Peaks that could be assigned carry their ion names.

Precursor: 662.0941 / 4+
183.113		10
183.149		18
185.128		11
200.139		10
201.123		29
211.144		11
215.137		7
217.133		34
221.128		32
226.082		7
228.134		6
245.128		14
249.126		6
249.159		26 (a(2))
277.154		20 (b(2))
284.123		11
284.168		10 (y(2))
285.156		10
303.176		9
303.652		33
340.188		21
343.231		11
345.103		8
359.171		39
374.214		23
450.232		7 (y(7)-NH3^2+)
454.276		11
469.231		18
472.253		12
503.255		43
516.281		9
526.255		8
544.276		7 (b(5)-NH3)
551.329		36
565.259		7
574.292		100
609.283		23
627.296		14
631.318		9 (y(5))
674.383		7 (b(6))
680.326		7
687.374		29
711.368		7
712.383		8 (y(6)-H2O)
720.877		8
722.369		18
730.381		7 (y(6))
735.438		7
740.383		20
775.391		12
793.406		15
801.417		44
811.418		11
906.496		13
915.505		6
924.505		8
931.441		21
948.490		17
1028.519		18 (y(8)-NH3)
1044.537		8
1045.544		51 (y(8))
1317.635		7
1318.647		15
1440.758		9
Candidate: LYIGNLNESVTPADLEK(cm)VFAEHK
Estimated probability: 35%
Precursor neutral mass: 2644.347 Da

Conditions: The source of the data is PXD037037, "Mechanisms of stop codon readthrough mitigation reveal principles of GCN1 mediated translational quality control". Species listed for the study: Caenorhabditis elegans and Homo sapiens. Protease: trypsin. Fragmentation: HCD; instrument: Q Exactive HF.